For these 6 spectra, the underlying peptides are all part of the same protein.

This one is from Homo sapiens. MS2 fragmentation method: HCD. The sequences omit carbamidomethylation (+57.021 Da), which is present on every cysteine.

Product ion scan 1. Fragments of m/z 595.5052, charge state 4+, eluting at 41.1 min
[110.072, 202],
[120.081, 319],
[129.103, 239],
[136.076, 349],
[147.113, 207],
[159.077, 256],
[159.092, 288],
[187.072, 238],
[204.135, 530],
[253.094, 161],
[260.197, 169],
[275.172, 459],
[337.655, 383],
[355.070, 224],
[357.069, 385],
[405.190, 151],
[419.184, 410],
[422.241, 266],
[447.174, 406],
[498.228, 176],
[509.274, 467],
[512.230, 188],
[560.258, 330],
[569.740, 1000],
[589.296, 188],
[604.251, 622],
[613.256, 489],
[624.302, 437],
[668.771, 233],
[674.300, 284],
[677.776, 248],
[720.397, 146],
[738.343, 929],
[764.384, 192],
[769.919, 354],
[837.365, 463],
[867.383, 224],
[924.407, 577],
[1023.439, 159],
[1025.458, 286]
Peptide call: HDGHINYWDSETGENDSFAGK
Estimated confidence: 0.99
Annotation:
[110.072, 202] immonium H,
[120.081, 319] immonium F,
[129.103, 239] y1-H2O,
[136.076, 349] immonium Y,
[147.113, 207] y1,
[159.077, 256] int. TG,
[159.092, 288] immonium W,
[187.072, 238] int. GE,
[204.135, 530] y2,
[253.094, 161] b2,
[260.197, 169] ?,
[275.172, 459] y3,
[337.655, 383] b6++,
[355.070, 224] ?,
[357.069, 385] ?,
[405.190, 151] ?,
[419.184, 410] b7++,
[422.241, 266] y4,
[447.174, 406] b4,
[498.228, 176] ?,
[509.274, 467] y5,
[512.230, 188] b8++,
[560.258, 330] b5,
[569.740, 1000] b9++,
[589.296, 188] ?,
[604.251, 622] b10-H2O++,
[613.256, 489] b10++,
[624.302, 437] y6,
[668.771, 233] b11-H2O++,
[674.300, 284] b6,
[677.776, 248] b11++,
[720.397, 146] ?,
[738.343, 929] y7,
[764.384, 192] ?,
[769.919, 354] ?,
[837.365, 463] b7,
[867.383, 224] y8,
[924.407, 577] y9,
[1023.439, 159] b8,
[1025.458, 286] y10

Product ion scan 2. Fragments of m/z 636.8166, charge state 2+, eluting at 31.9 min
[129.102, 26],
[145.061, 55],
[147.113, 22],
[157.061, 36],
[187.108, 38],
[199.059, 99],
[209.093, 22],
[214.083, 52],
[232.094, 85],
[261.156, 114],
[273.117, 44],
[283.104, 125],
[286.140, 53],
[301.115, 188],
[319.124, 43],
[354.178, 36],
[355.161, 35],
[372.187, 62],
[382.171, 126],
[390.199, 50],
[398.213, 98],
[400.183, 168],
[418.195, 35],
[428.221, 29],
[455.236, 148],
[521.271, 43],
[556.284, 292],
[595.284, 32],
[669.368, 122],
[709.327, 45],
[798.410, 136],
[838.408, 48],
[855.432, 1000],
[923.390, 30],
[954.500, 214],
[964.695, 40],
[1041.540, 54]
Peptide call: SGSSVGEITGHNK
Estimated confidence: 0.99
Annotation:
[129.102, 26] y1-H2O,
[145.061, 55] b2,
[147.113, 22] y1,
[157.061, 36] ?,
[187.108, 38] int. SV,
[199.059, 99] ?,
[209.093, 22] ?,
[214.083, 52] b3-H2O,
[232.094, 85] b3,
[261.156, 114] y2,
[273.117, 44] ?,
[283.104, 125] ?,
[286.140, 53] int. VGE,
[301.115, 188] b4-H2O,
[319.124, 43] b4,
[354.178, 36] ?,
[355.161, 35] ?,
[372.187, 62] ?,
[382.171, 126] ?,
[390.199, 50] a5,
[398.213, 98] y3,
[400.183, 168] b5-H2O,
[418.195, 35] b5,
[428.221, 29] y8++,
[455.236, 148] y4,
[521.271, 43] y10++,
[556.284, 292] y5,
[595.284, 32] ?,
[669.368, 122] y6,
[709.327, 45] ?,
[798.410, 136] y7,
[838.408, 48] y8-NH3,
[855.432, 1000] y8,
[923.390, 30] ?,
[954.500, 214] y9,
[964.695, 40] ?,
[1041.540, 54] y10

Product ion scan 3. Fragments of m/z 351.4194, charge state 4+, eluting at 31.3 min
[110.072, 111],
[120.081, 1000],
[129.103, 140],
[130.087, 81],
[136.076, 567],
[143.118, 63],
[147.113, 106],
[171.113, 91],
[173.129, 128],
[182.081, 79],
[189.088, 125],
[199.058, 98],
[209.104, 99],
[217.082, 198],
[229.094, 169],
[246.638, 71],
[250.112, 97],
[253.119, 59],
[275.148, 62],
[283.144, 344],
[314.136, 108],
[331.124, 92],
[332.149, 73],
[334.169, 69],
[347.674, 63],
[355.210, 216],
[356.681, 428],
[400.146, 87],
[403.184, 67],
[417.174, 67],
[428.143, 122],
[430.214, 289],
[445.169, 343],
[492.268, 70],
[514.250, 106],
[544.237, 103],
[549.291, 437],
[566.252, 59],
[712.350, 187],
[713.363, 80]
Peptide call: SENNVFYGHHAK
Estimated confidence: 0.99
Annotation:
[110.072, 111] immonium H,
[120.081, 1000] immonium F,
[129.103, 140] y1-H2O,
[130.087, 81] y1-NH3,
[136.076, 567] immonium Y,
[143.118, 63] ?,
[147.113, 106] y1,
[171.113, 91] ?,
[173.129, 128] ?,
[182.081, 79] ?,
[189.088, 125] a2,
[199.058, 98] ?,
[209.104, 99] int. HA,
[217.082, 198] b2,
[229.094, 169] int. NN,
[246.638, 71] y4++,
[250.112, 97] ?,
[253.119, 59] ?,
[275.148, 62] y5++,
[283.144, 344] ?,
[314.136, 108] ?,
[331.124, 92] b3,
[332.149, 73] int. GHH,
[334.169, 69] ?,
[347.674, 63] ?,
[355.210, 216] y3,
[356.681, 428] y6++,
[400.146, 87] ?,
[403.184, 67] int. GHHA,
[417.174, 67] a4,
[428.143, 122] b4-NH3,
[430.214, 289] y7++,
[445.169, 343] b4,
[492.268, 70] y4,
[514.250, 106] ?,
[544.237, 103] b5,
[549.291, 437] y5,
[566.252, 59] ?,
[712.350, 187] y6,
[713.363, 80] ?

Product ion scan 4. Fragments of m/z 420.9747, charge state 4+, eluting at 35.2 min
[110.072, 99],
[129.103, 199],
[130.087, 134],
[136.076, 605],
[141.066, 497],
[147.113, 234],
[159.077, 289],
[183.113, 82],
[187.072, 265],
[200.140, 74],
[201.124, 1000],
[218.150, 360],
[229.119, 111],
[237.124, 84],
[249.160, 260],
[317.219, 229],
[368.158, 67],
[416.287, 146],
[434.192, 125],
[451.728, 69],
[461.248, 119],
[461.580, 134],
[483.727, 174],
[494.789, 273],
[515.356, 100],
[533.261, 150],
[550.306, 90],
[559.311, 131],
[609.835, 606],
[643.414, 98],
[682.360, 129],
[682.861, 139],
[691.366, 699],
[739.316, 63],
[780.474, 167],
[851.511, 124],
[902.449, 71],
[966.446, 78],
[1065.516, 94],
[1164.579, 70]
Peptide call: ADIYTEHAHQVVVAK
Estimated confidence: 0.99
Annotation:
[110.072, 99] immonium H,
[129.103, 199] y1-H2O,
[130.087, 134] y1-NH3,
[136.076, 605] immonium Y,
[141.066, 497] ?,
[147.113, 234] y1,
[159.077, 289] a2,
[183.113, 82] ?,
[187.072, 265] b2,
[200.140, 74] y2-H2O,
[201.124, 1000] y2-NH3,
[218.150, 360] y2,
[229.119, 111] int. DI,
[237.124, 84] ?,
[249.160, 260] ?,
[317.219, 229] y3,
[368.158, 67] int. TEH,
[416.287, 146] y4,
[434.192, 125] ?,
[451.728, 69] ?,
[461.248, 119] y12+++,
[461.580, 134] y12+++ iso1,
[483.727, 174] ?,
[494.789, 273] y9++,
[515.356, 100] y5,
[533.261, 150] ?,
[550.306, 90] y10-H2O++,
[559.311, 131] y10++,
[609.835, 606] y11++,
[643.414, 98] y6,
[682.360, 129] y12-H2O++,
[682.861, 139] y12-H2O++ iso1,
[691.366, 699] y12++,
[739.316, 63] ?,
[780.474, 167] y7,
[851.511, 124] y8,
[902.449, 71] ?,
[966.446, 78] ?,
[1065.516, 94] ?,
[1164.579, 70] ?

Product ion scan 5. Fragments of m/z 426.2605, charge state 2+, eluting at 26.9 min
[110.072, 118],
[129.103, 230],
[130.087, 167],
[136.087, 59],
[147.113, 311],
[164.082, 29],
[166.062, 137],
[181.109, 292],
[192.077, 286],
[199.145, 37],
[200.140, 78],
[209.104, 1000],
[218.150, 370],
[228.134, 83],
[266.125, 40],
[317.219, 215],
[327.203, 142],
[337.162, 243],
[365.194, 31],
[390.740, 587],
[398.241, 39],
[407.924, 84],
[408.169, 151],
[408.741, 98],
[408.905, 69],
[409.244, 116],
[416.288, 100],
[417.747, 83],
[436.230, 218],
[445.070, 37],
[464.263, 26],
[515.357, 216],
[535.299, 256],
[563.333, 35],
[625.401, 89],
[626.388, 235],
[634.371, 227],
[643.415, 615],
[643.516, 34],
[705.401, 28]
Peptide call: AHQVVVAK
Estimated confidence: 0.99
Annotation:
[110.072, 118] immonium H,
[129.103, 230] y1-H2O,
[130.087, 167] y1-NH3,
[136.087, 59] ?,
[147.113, 311] y1,
[164.082, 29] ?,
[166.062, 137] ?,
[181.109, 292] a2,
[192.077, 286] ?,
[199.145, 37] int. VV,
[200.140, 78] y2-H2O,
[209.104, 1000] b2,
[218.150, 370] y2,
[228.134, 83] int. QV,
[266.125, 40] int. HQ,
[317.219, 215] y3,
[327.203, 142] int. QVV,
[337.162, 243] b3,
[365.194, 31] int. HQV,
[390.740, 587] y7++,
[398.241, 39] ?,
[407.924, 84] ?,
[408.169, 151] ?,
[408.741, 98] ?,
[408.905, 69] ?,
[409.244, 116] ?,
[416.288, 100] y4,
[417.747, 83] precursor-NH3++,
[436.230, 218] b4,
[445.070, 37] ?,
[464.263, 26] int. HQVV,
[515.357, 216] y5,
[535.299, 256] b5,
[563.333, 35] ?,
[625.401, 89] ?,
[626.388, 235] y6-NH3,
[634.371, 227] b6,
[643.415, 615] y6,
[643.516, 34] ?,
[705.401, 28] b7

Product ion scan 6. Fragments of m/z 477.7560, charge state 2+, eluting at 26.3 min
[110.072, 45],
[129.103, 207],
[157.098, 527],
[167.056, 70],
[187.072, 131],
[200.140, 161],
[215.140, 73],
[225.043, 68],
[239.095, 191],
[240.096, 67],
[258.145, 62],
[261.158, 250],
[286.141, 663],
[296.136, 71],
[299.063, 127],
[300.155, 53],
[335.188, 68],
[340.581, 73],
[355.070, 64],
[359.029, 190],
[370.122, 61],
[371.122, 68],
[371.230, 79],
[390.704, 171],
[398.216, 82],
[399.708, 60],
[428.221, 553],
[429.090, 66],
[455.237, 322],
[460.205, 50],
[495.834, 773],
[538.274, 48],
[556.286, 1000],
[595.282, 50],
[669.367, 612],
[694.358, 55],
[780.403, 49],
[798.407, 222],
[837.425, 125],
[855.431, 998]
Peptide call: VGEITGHNK
Estimated confidence: 0.99
Annotation:
[110.072, 45] immonium H,
[129.103, 207] a2,
[157.098, 527] b2,
[167.056, 70] ?,
[187.072, 131] int. GE,
[200.140, 161] ?,
[215.140, 73] int. IT,
[225.043, 68] ?,
[239.095, 191] ?,
[240.096, 67] ?,
[258.145, 62] a3,
[261.158, 250] y2,
[286.141, 663] b3,
[296.136, 71] int. TGH,
[299.063, 127] ?,
[300.155, 53] int. GEI,
[335.188, 68] y6++,
[340.581, 73] ?,
[355.070, 64] ?,
[359.029, 190] ?,
[370.122, 61] ?,
[371.122, 68] ?,
[371.230, 79] ?,
[390.704, 171] y7-H2O++,
[398.216, 82] y3,
[399.708, 60] y7++,
[428.221, 553] y8++,
[429.090, 66] ?,
[455.237, 322] y4,
[460.205, 50] ?,
[495.834, 773] ?,
[538.274, 48] y5-H2O,
[556.286, 1000] y5,
[595.282, 50] ?,
[669.367, 612] y6,
[694.358, 55] b7,
[780.403, 49] y7-H2O,
[798.407, 222] y7,
[837.425, 125] y8-H2O,
[855.431, 998] y8

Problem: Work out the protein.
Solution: WD repeat-containing protein 1 (WDR1, O75083).

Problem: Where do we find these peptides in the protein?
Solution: ADIYTEHAHQVVVAK (51-65), AHQVVVAK (58-65), SGSSVGEITGHNK (135-147), VGEITGHNK (139-147), HDGHINYWDSETGENDSFAGK (342-362), SENNVFYGHHAK (523-534).

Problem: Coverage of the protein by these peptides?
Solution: Coverage by residue: 61 of 606 (10%).